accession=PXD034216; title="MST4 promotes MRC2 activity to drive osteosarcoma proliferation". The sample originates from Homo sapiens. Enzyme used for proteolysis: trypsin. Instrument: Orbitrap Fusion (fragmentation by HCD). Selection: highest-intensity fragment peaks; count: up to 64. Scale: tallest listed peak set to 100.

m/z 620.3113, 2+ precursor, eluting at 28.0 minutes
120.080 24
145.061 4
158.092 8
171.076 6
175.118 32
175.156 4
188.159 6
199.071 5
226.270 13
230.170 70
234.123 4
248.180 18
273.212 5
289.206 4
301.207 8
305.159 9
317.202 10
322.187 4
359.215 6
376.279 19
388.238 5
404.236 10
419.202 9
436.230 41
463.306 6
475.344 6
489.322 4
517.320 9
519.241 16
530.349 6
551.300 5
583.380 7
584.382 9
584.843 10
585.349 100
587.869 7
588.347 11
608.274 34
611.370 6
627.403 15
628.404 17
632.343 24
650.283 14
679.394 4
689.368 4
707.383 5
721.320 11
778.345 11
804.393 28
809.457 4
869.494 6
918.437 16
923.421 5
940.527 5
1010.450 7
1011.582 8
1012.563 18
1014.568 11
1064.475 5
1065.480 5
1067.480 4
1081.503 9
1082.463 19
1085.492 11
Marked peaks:
  120.08 imm. F
  158.09 y1-17
  175.12 y1
  230.17 intact tag
  289.21 a1
  305.16 y2-17
  317.20 b1
  322.19 y2
  404.24 b2
  419.20 y3-17
  436.23 y3
  489.32 a3
  517.32 b3
  608.27 y5
  632.34 b4
  689.37 b5
  804.39 b6
  918.44 b7
  923.42 y8
Likeliest peptide: (tmt)-SSLN(deam)GDNFR (0.99)
Modified residues: a TMT 6/10/11-plex tag on the N-terminus and deamidation on N4
Theoretical neutral mass: 1238.6094 Da
Mass error: -1.1 ppm
Matched intensity: 42%
Source protein: Leucyl-cystinyl aminopeptidase (LNPEP, Q9UIQ6)
Protein positions: 912-920